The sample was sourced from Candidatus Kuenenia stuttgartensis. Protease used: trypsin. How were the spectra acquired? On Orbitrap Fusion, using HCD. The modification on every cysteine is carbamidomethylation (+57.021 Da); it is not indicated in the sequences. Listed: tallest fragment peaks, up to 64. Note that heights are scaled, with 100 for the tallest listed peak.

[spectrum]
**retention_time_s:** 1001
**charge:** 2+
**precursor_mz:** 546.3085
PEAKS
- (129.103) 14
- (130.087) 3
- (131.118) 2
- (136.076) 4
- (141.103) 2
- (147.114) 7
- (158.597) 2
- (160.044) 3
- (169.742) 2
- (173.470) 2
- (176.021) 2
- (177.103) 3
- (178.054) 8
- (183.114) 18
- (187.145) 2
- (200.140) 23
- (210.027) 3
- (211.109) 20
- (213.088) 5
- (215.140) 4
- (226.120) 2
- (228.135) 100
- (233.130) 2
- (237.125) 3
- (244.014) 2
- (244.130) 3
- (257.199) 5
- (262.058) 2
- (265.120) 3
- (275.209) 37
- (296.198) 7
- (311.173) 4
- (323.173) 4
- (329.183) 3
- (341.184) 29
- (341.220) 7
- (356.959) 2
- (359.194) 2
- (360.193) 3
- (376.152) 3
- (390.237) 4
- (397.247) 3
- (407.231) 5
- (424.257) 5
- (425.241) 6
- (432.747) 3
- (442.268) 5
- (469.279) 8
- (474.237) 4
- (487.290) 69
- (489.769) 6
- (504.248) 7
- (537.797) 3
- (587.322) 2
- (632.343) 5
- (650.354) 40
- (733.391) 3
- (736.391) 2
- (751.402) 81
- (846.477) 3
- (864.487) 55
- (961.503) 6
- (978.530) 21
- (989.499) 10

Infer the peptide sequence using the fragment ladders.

The precursor m/z of 546.3085 at charge 2+ translates to a neutral mass of 1090.602 Da.

y-ion ladder, read starting at the C-terminus, from H2O plus a proton (19.018):
y1 147.114: +128.096 = K
y2 275.209: +128.095 = K
y3 390.237: +115.028 = D
y4 487.290: +97.053 = P
y5 650.354: +163.064 = Y
y6 751.402: +101.048 = T
y7 864.487: +113.085 = L/I
y8 978.530: +114.043 = N
MH+ - last y ion: 113.08 = L/I

The b series is read from the N-terminus and starts from a proton (1.007):
b2 228.135: +227.128 = a gap that may be A + R, or L/I + N, or Q + V (this step gives no order)
b3 341.220: +113.085 = L/I
b4 442.268: +101.048 = T

Match = LNITYPDKK, mass (calc.) = 1090.602 Da. Caveat: nothing in these steps tells L from I.

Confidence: 99%
Fragment annotation:
y1 147.114
y2 275.209
y3 390.237
y4 487.290
y5 650.354
y6 751.402
y7 864.487
y7²⁺ 432.747
y8 978.530
y8²⁺ 489.769
b2 228.135
b3 341.220
b4 442.268
y1-H2O 129.103
y1-NH3 130.087
y2-H2O 257.199
y4-H2O 469.279
y5-H2O 632.343
y6-H2O 733.391
y7-H2O 846.477
y8-NH3 961.503
b2-NH3 211.109
b4-H2O 424.257
b4-NH3 425.241
b5-H2O 587.322
a2 200.140
precursor-NH3²⁺ 537.797
int(IT-CO) 187.145
int(PD) 213.088
int(IT) 215.140
int(TY-CO) 237.125
int(DK) 244.130
int(TY) 265.120
int(NIT-H2O) 311.173
int(NIT) 329.183
int(PDK) 341.184
int(YPD) 376.152
int(YPDK) 504.248
immonium Y 136.076